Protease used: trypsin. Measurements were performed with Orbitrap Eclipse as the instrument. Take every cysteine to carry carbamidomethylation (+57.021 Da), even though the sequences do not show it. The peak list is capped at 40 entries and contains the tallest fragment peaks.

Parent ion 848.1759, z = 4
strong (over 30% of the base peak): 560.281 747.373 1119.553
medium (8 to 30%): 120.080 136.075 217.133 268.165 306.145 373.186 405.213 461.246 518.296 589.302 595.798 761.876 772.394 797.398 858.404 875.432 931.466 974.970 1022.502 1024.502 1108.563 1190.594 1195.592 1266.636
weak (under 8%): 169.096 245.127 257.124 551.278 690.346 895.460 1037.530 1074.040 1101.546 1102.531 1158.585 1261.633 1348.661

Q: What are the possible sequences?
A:
1. SAFVIFKDEASAQQALTAYSAAPFQGTQSAAGR - 99%

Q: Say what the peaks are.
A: 1119.553 [y11] | 747.373 [y8] | 560.281 [y11 2+] | 875.432 [y9] | 306.145 [b3] | 797.398 [b15 2+] | 405.213 [b4] | 1190.594 [y12] | 120.080 [imm(F)] | 136.075 [imm(Y)] | 217.133 [PF-CO internal] | 1108.563 [b10] | 1022.502 [y10] | 931.466 [b18-NH3 2+] | 761.876 [b14 2+] | 589.302 [y6] | 461.246 [y5] | 1195.592 [b11] | 858.404 [y9-NH3] | 595.798 [y12 2+] | 373.186 [PFQ internal] | 1266.636 [b12] | 518.296 [b5] | 245.127 [PF internal] | 1348.661 [y14] | 895.460 [b17-H2O 2+] | 169.096 [AP internal] | 1102.531 [y11-NH3] | 1261.633 [y13] | 1037.530 [b9] | 257.124 [QQ internal] | 551.278 [y11-H2O 2+] | 1101.546 [y32 3+] | 690.346 [y7]